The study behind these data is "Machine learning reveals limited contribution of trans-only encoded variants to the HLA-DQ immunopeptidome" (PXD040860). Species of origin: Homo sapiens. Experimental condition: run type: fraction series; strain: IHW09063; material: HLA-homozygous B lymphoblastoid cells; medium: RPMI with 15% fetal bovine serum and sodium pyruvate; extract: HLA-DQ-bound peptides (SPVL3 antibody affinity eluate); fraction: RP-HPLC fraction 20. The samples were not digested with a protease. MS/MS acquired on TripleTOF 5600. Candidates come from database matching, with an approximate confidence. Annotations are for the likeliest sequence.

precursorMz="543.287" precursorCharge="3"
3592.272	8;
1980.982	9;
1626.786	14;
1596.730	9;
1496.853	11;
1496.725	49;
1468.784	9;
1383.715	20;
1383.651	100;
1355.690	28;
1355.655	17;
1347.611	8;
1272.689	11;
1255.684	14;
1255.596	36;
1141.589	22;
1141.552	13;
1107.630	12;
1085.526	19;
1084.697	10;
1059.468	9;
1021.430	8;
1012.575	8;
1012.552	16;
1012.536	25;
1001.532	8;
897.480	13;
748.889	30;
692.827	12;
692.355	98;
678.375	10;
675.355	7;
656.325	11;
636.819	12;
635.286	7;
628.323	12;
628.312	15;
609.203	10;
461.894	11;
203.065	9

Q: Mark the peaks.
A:
b(5)	656.325
b(7)	897.480
b(8)	1012.536
b(9)	1141.552
b(10)	1255.596
b(10)^2+	628.312
b(11)	1383.651
b(11)^2+	692.355
b(12)	1496.725
b(12)^2+	748.889
a(11)	1355.655

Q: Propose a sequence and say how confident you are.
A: RDIRDIQDENQLL 0.99

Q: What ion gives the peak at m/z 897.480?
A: The peak at m/z 897.480 comes from b(7), that is, the first 7 residues (RDIRDIQ), charge 1+.